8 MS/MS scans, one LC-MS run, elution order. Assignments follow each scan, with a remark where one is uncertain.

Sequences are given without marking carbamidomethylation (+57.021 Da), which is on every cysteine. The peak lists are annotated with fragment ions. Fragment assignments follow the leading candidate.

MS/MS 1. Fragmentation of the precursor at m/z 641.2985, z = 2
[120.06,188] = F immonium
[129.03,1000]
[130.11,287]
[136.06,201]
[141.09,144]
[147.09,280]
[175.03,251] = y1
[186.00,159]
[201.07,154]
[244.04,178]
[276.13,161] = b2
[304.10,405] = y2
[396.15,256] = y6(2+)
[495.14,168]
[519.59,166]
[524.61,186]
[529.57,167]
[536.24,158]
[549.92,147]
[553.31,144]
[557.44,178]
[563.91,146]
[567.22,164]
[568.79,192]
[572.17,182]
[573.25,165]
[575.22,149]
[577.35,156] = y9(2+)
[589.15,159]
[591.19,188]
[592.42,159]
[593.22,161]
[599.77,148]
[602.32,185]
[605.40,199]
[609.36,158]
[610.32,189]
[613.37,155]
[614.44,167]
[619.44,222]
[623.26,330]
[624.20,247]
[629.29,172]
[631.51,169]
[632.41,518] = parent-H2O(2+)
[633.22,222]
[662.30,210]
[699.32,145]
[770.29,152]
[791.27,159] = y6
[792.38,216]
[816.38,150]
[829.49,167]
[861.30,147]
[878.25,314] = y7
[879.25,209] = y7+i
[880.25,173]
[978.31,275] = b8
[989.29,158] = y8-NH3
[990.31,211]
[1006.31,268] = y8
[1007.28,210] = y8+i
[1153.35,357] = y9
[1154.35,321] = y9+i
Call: KFQSGEWDER, probability 95%
Chemical formula: C56H80N16O19 | Monoisotopic mass: 1280.5786 Da | Explained intensity: 31% | Backbone bonds with an ion: 6 of 9 | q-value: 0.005 | From protein: EF-hand domain-containing protein (A0A913X2K3) | Location: 145-154 | Protein's organism: Exaiptasia diaphana | Order not fixed by the main ion series: G5-D8

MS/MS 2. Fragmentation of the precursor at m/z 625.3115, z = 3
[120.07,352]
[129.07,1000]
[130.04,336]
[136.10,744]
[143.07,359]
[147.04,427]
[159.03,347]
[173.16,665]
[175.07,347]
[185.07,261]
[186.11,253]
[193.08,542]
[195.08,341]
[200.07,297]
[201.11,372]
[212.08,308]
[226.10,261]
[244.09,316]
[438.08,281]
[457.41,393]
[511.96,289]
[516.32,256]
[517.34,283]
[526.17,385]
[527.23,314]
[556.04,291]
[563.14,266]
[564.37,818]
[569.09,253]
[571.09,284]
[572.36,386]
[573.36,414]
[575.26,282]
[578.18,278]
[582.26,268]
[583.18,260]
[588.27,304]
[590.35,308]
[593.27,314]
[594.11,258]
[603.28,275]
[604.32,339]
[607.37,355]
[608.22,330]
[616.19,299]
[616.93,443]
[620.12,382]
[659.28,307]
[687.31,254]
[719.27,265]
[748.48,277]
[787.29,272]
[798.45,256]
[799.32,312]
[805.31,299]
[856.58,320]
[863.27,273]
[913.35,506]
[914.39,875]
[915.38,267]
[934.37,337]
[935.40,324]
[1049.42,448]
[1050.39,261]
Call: unknown

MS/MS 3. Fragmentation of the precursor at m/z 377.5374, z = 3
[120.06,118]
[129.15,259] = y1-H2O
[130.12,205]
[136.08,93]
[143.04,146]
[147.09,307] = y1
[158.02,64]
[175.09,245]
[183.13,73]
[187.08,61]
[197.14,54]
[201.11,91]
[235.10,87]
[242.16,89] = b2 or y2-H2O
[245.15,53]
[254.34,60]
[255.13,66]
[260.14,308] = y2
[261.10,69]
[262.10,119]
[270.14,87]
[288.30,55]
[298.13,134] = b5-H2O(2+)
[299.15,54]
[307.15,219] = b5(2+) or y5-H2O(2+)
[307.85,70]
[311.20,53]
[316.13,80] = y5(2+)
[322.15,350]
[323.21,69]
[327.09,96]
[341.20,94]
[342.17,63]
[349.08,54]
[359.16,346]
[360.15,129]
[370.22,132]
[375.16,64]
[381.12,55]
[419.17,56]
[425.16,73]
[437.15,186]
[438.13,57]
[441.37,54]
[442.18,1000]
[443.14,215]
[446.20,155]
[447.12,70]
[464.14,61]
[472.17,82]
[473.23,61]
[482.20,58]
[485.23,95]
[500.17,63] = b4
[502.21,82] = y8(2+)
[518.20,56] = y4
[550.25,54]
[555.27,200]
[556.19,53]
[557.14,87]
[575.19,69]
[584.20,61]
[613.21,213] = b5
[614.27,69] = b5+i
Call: QLEEIEELK, probability 80%

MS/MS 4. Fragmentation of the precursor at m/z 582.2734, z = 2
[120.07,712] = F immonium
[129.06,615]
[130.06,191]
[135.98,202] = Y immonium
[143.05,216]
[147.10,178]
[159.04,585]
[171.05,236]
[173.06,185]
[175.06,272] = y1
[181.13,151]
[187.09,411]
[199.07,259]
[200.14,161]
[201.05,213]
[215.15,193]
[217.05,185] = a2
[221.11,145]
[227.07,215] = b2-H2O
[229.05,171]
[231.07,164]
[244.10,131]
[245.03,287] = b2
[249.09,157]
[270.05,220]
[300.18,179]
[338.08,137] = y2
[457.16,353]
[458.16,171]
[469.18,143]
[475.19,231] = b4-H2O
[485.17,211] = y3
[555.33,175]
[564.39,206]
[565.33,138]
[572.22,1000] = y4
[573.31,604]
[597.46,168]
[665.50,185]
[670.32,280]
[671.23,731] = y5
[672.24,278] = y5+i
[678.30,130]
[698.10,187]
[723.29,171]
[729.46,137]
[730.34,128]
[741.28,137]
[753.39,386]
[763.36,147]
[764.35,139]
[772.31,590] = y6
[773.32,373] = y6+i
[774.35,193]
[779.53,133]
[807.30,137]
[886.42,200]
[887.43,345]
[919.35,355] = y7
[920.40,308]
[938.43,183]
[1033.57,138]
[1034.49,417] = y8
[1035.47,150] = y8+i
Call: EDFTVSFYR, probability 99%
Chemical formula: C54H74N12O17 | Monoisotopic mass: 1162.5295 Da | Explained intensity: 38% | Backbone bonds with an ion: 8 of 8 | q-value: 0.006 | Order not fixed by the main ion series: none

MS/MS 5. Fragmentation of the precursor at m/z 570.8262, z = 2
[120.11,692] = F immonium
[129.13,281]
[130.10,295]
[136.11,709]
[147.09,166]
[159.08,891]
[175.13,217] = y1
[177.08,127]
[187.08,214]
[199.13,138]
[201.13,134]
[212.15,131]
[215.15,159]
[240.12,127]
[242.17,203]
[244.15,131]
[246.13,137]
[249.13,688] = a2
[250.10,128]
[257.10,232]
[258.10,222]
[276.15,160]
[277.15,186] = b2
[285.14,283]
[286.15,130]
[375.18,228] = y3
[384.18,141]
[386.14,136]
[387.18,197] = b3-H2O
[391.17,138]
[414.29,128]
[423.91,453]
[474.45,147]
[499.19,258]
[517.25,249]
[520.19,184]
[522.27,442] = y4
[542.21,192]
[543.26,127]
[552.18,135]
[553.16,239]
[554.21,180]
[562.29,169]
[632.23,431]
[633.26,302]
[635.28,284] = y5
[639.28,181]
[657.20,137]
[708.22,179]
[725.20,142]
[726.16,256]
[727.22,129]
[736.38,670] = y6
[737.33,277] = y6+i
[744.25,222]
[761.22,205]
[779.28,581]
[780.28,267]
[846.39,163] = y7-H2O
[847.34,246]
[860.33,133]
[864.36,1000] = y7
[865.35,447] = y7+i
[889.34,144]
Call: YLQTLFSLR, probability 95%
Chemical formula: C54H85N13O14 | Monoisotopic mass: 1139.6339 Da | Explained intensity: 32% | Backbone bonds with an ion: 6 of 8 | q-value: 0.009 | From protein: Large ribosomal subunit protein eL6 (A0A913Y9T0) | Location: 168-176 | Protein's organism: Exaiptasia diaphana | Order not fixed by the main ion series: Y1-L2, S7-L8

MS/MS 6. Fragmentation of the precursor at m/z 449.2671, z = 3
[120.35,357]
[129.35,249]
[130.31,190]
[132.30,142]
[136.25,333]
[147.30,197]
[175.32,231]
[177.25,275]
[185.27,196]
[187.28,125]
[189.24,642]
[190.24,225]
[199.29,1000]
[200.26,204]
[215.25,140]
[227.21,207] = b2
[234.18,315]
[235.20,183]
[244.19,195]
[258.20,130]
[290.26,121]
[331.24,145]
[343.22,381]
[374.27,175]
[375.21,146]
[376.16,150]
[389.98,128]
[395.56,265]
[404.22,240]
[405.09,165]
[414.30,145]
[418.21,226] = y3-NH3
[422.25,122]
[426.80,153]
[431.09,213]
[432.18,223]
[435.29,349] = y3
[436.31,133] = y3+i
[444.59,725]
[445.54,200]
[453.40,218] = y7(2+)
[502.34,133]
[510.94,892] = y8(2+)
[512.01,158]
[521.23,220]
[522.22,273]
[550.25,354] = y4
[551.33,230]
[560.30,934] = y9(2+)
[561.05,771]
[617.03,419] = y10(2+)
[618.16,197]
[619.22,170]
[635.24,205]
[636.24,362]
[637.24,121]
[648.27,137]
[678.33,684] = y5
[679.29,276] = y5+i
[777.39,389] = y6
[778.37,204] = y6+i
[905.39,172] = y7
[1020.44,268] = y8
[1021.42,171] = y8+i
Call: LIVDQVKDFLR, probability 99%
Chemical formula: C62H104N16O17 | Monoisotopic mass: 1344.7765 Da | Explained intensity: 33% | Backbone bonds with an ion: 8 of 10 | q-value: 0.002 | From protein: Uncharacterized protein (A0A913YLN5) | Location: 316-326 | Protein's organism: Exaiptasia diaphana | Order not fixed by the main ion series: F9-R11

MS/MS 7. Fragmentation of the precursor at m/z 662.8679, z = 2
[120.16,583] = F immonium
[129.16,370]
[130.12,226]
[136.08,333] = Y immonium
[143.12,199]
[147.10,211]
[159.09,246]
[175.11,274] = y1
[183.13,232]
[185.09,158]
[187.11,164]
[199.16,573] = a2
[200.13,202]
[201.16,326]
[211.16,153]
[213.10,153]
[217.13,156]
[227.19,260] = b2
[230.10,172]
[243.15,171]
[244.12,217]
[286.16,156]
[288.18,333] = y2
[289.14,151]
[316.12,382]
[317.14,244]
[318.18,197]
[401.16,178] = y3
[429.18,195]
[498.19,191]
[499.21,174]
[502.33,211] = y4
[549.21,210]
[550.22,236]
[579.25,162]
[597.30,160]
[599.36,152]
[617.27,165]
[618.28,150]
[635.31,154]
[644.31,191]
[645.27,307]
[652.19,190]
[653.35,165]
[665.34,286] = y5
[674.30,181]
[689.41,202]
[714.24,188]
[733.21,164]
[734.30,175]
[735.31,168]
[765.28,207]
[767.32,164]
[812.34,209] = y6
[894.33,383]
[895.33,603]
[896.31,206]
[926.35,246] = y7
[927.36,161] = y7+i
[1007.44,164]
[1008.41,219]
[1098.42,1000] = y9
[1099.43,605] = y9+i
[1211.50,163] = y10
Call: ILGDNFYTILR, probability 99%
Chemical formula: C62H97N15O17 | Monoisotopic mass: 1323.7187 Da | Explained intensity: 34% | Backbone bonds with an ion: 9 of 10 | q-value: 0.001 | Order not fixed by the main ion series: G3-D4

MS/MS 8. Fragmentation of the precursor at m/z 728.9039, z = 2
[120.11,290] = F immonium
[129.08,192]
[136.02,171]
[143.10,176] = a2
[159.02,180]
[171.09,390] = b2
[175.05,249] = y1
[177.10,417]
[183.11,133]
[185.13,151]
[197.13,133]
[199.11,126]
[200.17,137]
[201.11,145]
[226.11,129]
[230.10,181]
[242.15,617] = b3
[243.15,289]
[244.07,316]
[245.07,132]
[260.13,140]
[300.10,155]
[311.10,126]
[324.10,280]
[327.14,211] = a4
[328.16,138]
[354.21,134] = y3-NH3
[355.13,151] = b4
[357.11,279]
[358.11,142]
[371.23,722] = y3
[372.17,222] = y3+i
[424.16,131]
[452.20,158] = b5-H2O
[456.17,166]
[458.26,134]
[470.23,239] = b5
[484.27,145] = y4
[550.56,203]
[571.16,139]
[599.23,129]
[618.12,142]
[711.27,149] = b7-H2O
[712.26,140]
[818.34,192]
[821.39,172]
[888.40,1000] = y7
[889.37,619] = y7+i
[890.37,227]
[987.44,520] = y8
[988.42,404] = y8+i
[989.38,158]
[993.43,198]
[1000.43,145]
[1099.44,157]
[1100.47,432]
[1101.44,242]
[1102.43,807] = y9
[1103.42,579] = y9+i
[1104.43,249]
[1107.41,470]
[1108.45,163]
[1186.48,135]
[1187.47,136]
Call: LGALDVCPFIPVR, probability 98%
Chemical formula: C67H109N17O17S | Monoisotopic mass: 1455.7908 Da | Explained intensity: 48% | Backbone bonds with an ion: 8 of 12 | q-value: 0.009 | From protein: Formimidoyltransferase-cyclodeaminase (A0A913XXG7) | Location: 85-97 | Protein's organism: Exaiptasia diaphana | Order not fixed by the main ion series: L1-G2, C7-F9, P11-V12

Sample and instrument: The biological material was derived from Exaiptasia diaphana. Sample details: material: host tissue fraction (symbionts removed). Digestion of the proteins employed trypsin. Fragmentation: HCD; instrument: Orbitrap Fusion Lumos. MS2 resolution: low (0.5 m/z tolerance).